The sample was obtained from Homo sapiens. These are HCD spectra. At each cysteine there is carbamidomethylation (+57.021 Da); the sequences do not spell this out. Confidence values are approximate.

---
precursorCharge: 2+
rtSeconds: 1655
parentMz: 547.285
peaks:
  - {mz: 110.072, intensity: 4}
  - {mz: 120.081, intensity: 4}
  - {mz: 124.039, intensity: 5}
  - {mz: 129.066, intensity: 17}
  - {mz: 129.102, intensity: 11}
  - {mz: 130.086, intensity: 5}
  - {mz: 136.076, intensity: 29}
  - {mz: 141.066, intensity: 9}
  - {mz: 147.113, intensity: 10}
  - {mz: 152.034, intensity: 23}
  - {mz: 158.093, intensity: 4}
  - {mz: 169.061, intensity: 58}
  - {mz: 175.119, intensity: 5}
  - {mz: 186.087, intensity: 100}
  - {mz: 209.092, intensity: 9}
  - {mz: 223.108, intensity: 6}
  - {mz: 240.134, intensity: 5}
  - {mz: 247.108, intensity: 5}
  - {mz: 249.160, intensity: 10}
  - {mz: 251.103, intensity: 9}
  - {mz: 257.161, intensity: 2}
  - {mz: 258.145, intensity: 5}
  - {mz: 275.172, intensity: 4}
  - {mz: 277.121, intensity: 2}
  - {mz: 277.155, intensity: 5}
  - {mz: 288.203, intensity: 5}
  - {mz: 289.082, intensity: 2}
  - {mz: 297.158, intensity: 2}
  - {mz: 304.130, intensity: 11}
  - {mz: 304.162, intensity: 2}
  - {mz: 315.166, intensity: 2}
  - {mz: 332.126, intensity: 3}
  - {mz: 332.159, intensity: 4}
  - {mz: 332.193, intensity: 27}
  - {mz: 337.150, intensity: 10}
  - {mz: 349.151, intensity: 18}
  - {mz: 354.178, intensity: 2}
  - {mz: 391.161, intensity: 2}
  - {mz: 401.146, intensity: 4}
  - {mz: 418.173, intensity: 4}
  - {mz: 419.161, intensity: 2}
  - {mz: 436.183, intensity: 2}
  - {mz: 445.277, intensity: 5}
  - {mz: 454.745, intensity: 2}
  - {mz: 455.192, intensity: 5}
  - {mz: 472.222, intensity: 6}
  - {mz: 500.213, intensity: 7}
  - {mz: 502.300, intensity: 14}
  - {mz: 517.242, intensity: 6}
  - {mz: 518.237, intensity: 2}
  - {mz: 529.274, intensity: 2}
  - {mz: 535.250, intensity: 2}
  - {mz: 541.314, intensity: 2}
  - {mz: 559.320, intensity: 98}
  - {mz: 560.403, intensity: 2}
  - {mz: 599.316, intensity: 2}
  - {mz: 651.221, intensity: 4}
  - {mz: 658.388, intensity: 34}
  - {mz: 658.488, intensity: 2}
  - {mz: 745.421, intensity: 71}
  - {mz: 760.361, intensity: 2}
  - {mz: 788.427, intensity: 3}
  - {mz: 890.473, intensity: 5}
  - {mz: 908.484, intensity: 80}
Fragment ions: 186.087 is b2; 559.320 is y6; 908.484 is y9; 745.421 is y8; 169.061 is b2-NH3; 658.388 is y7; 136.076 is imm. Y; 332.193 is y3; 349.151 is b3; 502.300 is y5; 129.102 is y1-H2O; 147.113 is y1; 251.103 is YS internal; 517.242 is b5-H2O; 223.108 is YS-CO internal; 890.473 is y9-H2O; 130.086 is y1-NH3; 258.145 is y2-NH3; 445.277 is y4; 275.172 is y2; 158.093 is a2; 418.173 is b4-H2O; 332.126 is b3-NH3; 454.745 is y9²⁺; 257.161 is y2-H2O; 436.183 is b4; 535.250 is b5; 315.166 is y3-NH3; 419.161 is b4-NH3
Proposed sequence: GQYSVGGIGQK (0.99)
Modifications: none
Calculated monoisotopic mass: 1092.5564 Da
Matched intensity: 77%
Cleavages seen: 9 of 10
From protein: Spliceosome associated factor 3, U4/U6 recycling protein (SART3, Q15020)
Position in protein: 190-200
Organism: Homo sapiens
Observed mass: 1092.555 Da
Residues whose order the peaks leave open: G1-Q2